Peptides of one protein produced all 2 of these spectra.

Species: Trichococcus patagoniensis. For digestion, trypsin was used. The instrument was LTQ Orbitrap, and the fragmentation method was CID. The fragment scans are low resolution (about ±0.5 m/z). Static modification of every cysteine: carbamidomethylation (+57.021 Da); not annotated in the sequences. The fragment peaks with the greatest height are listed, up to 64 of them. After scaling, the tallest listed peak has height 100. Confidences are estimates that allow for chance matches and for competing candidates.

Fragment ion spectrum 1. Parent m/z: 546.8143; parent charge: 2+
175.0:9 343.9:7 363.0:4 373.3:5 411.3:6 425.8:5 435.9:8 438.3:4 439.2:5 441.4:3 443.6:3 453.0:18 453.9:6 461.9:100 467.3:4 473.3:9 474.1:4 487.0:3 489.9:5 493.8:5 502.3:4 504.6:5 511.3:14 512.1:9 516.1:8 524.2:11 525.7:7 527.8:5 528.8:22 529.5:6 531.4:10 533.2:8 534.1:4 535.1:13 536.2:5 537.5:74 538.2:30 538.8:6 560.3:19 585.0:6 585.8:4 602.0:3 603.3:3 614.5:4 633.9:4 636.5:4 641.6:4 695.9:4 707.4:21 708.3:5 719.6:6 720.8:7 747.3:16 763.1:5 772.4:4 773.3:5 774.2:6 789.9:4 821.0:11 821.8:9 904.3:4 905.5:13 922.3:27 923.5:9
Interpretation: AVTNFSGIKR (high, 99%)
Fragment annotation: 175.0 = y1 | 461.9 = y8²⁺ | 473.3 = y4 | 474.1 = y4+i | 511.3 = y9²⁺ | 516.1 = b5-NH3 | 533.2 = b5 | 537.5 = parent-H2O²⁺ | 560.3 = y5 | 603.3 = b6-NH3 | 707.4 = y6 | 708.3 = y6+i | 772.4 = b8-H2O | 773.3 = b8-NH3 | 905.5 = y8-NH3

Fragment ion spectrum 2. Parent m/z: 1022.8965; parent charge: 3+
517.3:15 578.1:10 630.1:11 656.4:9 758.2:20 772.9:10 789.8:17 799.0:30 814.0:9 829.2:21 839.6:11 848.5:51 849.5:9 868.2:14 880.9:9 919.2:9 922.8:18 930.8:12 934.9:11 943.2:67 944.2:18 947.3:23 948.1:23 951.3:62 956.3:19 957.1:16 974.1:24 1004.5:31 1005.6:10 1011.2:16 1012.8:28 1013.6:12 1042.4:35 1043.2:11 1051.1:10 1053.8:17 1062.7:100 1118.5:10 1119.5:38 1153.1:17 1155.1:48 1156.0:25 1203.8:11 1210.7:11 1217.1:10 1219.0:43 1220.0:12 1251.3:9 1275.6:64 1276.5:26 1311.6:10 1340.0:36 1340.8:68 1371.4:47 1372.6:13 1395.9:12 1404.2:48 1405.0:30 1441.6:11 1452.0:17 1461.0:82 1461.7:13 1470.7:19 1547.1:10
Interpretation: TYTIVGNKAPEHLTAVSELVNAQLEQIK (high, 99%)
Fragment annotation: 517.3 = y4 | 578.1 = b5 | 630.1 = y5 | 656.4 = b12²⁺ | 758.2 = y6 | 789.8 = b15-H2O²⁺ | 799.0 = b15²⁺ | 829.2 = y7 | 848.5 = b16²⁺ | 934.9 = y26³⁺ | 943.2 = y8 | 944.2 = y8+i | 947.3 = y17²⁺ or b18-H2O²⁺ | 948.1 = b9 | 956.3 = b18²⁺ | 974.1 = b27³⁺ | 1011.2 = y18²⁺ | 1012.8 = b19²⁺ | 1042.4 = y9 | 1062.7 = b20²⁺ | 1119.5 = b21²⁺ | 1155.1 = b22²⁺ | 1219.0 = b23²⁺ | 1275.6 = b24²⁺ | 1340.0 = b25²⁺ | 1371.4 = y12 | 1372.6 = y12+i | 1404.2 = b26²⁺ | 1461.0 = b27²⁺ | 1470.7 = y13

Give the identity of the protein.
Cell division protein ZapA (C8U37_109130, A0A2T5IKL0).

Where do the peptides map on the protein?
TYTIVGNKAPEHLTAVSELVNAQLEQIK (16-43), AVTNFSGIKR (170-179).

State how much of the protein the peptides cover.
A total of 38 of 262 residues (15%).